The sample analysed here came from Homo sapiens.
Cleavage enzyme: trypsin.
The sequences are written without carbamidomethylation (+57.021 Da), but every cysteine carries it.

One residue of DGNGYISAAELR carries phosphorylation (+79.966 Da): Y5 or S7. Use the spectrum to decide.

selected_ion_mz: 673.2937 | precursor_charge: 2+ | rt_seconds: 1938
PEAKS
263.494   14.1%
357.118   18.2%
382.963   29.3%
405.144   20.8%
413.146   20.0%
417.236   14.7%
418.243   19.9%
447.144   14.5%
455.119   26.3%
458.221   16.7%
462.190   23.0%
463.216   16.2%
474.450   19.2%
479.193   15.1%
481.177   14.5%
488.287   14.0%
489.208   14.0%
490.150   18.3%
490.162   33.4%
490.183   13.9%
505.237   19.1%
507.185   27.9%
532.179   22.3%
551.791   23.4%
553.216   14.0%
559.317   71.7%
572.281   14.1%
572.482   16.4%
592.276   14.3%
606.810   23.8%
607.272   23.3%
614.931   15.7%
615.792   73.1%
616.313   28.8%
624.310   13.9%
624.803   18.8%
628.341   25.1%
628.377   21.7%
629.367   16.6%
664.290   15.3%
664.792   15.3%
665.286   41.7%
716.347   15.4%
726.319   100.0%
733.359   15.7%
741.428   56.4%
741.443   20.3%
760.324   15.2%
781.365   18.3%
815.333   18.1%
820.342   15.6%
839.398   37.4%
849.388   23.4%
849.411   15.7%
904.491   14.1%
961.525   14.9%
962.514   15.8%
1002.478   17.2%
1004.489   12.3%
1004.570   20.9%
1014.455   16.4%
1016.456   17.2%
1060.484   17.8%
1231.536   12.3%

b5 at 507.185, y6 at 726.319 and y7 at 839.398: consistent with S7, not with Y5. The residue carrying it is S7: DGNGYIS[+79.9663]AAELR.

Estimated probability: 99%
Ions assigned:
a5	479.193
y4	488.287
b5-NH3	490.162
b5	507.185
y5	559.317
y11-NH3²⁺	607.272
prec-H3PO4²⁺	624.310
y6-H3PO4	628.341
prec-H2O²⁺	664.290
prec-NH3²⁺	664.792
y6	726.319
y7-H3PO4	741.428
b8-H3PO4	760.324
y7	839.398
y8-H3PO4	904.491
y9-H3PO4	961.525
y8	1002.478